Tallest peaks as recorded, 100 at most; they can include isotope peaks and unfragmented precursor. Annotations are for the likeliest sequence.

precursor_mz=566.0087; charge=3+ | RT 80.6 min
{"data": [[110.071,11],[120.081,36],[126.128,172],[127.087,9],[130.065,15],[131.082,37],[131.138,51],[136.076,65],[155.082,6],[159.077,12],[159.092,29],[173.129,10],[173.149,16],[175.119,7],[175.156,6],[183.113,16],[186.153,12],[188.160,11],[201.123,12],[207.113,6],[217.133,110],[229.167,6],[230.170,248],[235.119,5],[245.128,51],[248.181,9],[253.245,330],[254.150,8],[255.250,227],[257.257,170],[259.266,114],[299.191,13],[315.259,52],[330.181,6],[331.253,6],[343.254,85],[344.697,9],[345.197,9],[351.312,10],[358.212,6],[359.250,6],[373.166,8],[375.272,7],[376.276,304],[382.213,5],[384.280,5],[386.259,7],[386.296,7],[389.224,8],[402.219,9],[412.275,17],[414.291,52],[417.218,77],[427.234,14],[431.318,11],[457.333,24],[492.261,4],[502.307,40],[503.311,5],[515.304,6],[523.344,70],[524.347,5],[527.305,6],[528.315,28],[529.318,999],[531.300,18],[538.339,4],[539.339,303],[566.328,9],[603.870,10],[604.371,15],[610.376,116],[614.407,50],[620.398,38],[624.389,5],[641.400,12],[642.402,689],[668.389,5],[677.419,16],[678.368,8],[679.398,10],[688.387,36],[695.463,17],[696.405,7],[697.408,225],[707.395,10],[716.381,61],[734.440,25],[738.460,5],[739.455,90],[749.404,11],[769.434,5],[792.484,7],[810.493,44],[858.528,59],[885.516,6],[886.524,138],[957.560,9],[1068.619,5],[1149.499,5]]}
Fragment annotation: 120.081: immonium F, 126.128: reporter ion, 131.082: int SA-CO, 131.138: reporter ion, 136.076: immonium Y, 159.077: int SA, 173.129: int LS-CO, 183.113: int LS-H2O, 201.123: int LS, 217.133: int PF-CO, 230.170: tag ion, 245.128: int PF, 315.259: a1, 343.254: b1, 358.212: int IPF, 359.250: y1-NH3, 376.276: y1, 386.296: a2, 414.291: b2, 529.318: b3, 539.339: y2, 610.376: y3, 614.407: a4, 624.389: b4-H2O, 642.402: b4, 679.398: y4-H2O, 697.408: y4, 739.455: b5, 792.484: y5-H2O, 810.493: y5, 858.528: a6, 886.524: b6, 957.560: y6, 1068.619: b8-H2O
Interpretation: (tmt)-IADIPFLSAYK(tmt) 0.99
Mods: a TMT 6/10/11-plex tag on the N-terminus and a TMT 6/10/11-plex tag on K11
Elemental formula: C76[13C]8H132N14[15N]2O20
Monoisotopic mass: 1695.0013 Da
Mass error: +1.8 ppm
From protein: Calnexin homolog (KIW84_071049, A0A9D4ZT44)
Location: 444-454
Species: Pisum sativum
Precursor neutral mass: 1695.004 Da
Residues the ladder does not order: none

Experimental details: The sample was sourced from Lathyrus oleraceus subsp. oleraceus. Recorded for this sample: material: seed protein isolate. Digest: trypsin. These spectra were measured on Q Exactive.